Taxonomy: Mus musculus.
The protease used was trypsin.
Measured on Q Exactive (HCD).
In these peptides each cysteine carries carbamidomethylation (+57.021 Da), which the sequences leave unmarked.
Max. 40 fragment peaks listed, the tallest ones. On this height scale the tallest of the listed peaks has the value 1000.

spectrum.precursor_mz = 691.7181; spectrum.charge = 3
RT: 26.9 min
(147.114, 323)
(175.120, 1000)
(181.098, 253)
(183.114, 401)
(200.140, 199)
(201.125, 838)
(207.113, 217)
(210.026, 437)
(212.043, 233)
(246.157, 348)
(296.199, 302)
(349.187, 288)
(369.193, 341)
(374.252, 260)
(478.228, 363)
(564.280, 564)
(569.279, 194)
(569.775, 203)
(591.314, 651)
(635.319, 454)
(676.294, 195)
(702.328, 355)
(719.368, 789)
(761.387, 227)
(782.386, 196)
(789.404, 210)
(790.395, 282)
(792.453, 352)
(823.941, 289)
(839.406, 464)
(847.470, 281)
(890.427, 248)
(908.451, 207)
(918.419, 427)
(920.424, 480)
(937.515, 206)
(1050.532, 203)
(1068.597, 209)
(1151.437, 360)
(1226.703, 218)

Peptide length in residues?
The peptide has 18 residues.

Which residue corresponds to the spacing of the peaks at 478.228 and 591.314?
The separation is 113.086, consistent with leucine or isoleucine (L/I) at residue mass 113.084.

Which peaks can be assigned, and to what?
* 175.120 = y1
* 349.187 = y3
* 478.228 = y4
* 591.314 = y5
* 719.368 = y6
* 847.470 = y7
* 201.125 = b2
* 183.114 = b2-H2O
* 296.199 = b3-H2O

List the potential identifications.
LSLILRNEEASKQLESSR
Probability: 99%

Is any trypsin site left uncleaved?
2, on the C-terminal side of R6 and K12.

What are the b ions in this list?
b2.

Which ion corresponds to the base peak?
That's y1 at m/z 175.120, in other words the last residue (R), charge 1+.